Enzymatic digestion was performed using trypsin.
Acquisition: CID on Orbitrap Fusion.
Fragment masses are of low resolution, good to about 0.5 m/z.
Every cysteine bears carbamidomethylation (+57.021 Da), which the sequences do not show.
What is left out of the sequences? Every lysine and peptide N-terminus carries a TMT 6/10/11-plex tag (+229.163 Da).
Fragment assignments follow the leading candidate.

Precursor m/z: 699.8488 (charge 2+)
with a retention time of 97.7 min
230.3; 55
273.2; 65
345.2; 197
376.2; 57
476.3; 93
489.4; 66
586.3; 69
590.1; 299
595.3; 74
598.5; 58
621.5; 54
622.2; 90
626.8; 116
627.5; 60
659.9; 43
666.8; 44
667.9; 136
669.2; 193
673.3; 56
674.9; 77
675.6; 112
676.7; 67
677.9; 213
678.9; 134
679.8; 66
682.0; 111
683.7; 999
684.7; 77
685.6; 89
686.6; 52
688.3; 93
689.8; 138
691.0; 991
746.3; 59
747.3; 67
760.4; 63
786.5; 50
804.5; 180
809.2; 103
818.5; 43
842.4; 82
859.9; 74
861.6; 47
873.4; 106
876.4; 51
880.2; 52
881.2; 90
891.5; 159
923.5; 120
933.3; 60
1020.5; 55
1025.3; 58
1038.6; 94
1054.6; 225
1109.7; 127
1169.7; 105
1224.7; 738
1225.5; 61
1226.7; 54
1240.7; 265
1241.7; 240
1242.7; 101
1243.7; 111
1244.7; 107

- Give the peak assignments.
  y(5) 595.3 | y(7) +LT 809.2 | y(8) +N 923.5 | y(9) +M 1054.6 | b(1) +D 345.2 | b(2) +M 476.3 | b(3) +N 590.1 | b(5) +LT 804.5 | b(6) +S 891.5 | b(7) +F 1038.6 | b(8) +A 1109.7 | b(9) +D 1224.7 | y(2)-17 273.2 | b(5)-18 786.5 | b(6)-18 873.4 | b(7)-18 1020.5 | precursor-18^2 691.0

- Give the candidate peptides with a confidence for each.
  #1 DMNLTSFADR: 0.98

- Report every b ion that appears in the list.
  b1, b2, b3, b5, b6, b7, b8 and b9.

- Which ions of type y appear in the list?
  y5, y7, y8 and y9.